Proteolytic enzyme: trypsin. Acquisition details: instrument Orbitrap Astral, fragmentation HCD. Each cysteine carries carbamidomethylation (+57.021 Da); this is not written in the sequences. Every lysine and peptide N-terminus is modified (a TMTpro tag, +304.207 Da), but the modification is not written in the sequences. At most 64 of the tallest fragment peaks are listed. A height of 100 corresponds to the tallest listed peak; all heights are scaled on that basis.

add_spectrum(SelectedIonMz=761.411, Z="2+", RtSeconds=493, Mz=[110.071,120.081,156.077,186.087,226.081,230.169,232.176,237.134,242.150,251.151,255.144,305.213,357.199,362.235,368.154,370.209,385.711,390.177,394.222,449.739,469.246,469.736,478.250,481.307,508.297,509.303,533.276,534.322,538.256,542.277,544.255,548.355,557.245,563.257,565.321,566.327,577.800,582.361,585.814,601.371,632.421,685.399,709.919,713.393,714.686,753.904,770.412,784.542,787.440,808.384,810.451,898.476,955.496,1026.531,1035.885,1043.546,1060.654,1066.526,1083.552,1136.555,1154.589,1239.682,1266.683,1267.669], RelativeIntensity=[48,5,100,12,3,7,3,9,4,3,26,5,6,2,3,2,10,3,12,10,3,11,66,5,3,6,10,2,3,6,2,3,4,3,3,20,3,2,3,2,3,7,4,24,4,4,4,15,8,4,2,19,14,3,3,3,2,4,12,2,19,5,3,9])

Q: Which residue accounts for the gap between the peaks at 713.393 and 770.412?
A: The separation is 57.019, consistent with glycine (G) at residue mass 57.021.

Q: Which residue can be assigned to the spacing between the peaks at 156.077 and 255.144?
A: The residue mass of valine (V) is 99.068, which matches the gap of 99.067.

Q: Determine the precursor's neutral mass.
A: The neutral mass is 1520.807 Da, from (m/z − 1.00728) × 2.

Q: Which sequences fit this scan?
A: GFGFGQGAGALVH
How sure: secure

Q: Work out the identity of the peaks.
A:
mz,ion
156.08,y1
110.07,immonium H
255.14,y2
713.39,b4
566.33,b3
898.48,b6
1154.59,b10
955.50,b7
186.09,internal GQ
1083.55,b9
1267.67,b11
237.13,y2-H2O
685.40,a4
509.30,b2
305.21,tag ion
1239.68,a11
481.31,a2
120.08,immonium F
770.41,b5
1066.53,b9-NH3
242.15,internal GAL
1026.53,b8
390.18,internal GFGQ
362.24,b1

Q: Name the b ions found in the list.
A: b1, b2, b3, b4, b5, b6, b7, b8, b9, b10 and b11.

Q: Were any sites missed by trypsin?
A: Missed cleavages: none.

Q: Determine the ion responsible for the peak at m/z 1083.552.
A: m/z 1083.552 is identified as b9, representing the first 9 residues (GFGFGQGAG), charge 1+.